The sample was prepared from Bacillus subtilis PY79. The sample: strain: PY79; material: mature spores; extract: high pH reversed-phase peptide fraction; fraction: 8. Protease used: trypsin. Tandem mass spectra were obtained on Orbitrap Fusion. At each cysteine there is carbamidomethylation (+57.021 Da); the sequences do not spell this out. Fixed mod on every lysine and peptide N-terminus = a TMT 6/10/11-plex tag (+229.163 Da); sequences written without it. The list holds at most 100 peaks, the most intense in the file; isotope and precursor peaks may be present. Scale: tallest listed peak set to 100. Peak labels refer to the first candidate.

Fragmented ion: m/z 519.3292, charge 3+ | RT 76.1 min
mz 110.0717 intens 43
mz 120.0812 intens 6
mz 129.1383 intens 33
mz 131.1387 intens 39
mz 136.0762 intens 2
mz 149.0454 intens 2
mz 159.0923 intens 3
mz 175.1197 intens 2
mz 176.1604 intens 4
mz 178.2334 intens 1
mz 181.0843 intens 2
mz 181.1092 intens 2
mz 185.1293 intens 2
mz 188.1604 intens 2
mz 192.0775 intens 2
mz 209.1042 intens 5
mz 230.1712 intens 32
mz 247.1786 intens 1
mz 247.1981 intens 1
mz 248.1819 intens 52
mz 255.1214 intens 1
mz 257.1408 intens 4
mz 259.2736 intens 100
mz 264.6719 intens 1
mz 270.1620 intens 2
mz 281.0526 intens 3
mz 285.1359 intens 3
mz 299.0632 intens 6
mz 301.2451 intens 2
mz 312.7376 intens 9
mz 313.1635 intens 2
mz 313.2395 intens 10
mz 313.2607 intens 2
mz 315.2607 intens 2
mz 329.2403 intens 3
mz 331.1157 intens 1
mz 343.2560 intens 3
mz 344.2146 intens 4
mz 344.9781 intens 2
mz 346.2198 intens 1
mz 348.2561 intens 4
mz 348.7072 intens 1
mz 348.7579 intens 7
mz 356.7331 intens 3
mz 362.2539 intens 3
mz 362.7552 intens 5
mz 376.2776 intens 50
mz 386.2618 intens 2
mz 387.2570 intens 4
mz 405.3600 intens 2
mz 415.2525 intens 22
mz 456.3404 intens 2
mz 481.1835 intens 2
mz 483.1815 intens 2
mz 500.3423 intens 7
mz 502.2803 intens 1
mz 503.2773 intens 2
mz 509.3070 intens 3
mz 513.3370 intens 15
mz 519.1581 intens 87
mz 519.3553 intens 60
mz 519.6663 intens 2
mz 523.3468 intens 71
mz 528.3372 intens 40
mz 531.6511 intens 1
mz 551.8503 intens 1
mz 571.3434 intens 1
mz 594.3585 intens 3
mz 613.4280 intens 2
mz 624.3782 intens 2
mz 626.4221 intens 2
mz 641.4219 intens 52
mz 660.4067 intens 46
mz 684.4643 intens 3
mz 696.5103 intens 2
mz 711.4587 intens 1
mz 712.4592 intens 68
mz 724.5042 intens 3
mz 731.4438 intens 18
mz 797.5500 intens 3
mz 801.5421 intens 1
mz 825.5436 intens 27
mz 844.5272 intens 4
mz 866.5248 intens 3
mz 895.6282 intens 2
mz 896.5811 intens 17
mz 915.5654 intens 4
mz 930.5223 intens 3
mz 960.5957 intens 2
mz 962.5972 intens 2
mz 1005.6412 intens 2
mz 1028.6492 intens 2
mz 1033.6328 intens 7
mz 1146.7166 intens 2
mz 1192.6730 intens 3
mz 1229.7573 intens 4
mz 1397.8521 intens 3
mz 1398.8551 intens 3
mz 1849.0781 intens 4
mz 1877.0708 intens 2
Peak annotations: 376.2776 -> y1, 523.3468 -> y2, 660.4067 -> y3, 731.4438 -> y4, 844.5272 -> y5, 915.5654 -> y6, 1028.6492 -> y7, 344.2146 -> b1, 415.2525 -> b2, 528.3372 -> b3, 641.4219 -> b4, 712.4592 -> b5, 825.5436 -> b6, 896.5811 -> b7, 1033.6328 -> b8, 387.2570 -> a2, 500.3423 -> a3, 613.4280 -> a4, 684.4643 -> a5, 797.5500 -> a6, 1005.6412 -> a8, 181.1092 -> AH-CO internal, 185.1293 -> AI internal, 209.1042 -> AH internal, 257.1408 -> HF-CO internal, 285.1359 -> HF internal, 110.0717 -> immonium H, 120.0812 -> immonium F, 230.1712 -> cleaved tag, 129.1383 -> reporter, 131.1387 -> reporter
Peptide call: NAILALAHFK (prob. 0.99)
PTMs: only the fixed ones
Molecular formula: C68[13C]8H124N16[15N]2O16
Mass error: +0.4 ppm
Intensity explained: 57%
Bonds covered: 9 of 9
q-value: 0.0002
From protein: Epoxyqueuosine reductase (queG, P97030)
Location: 303-312
Taxon: Bacillus subtilis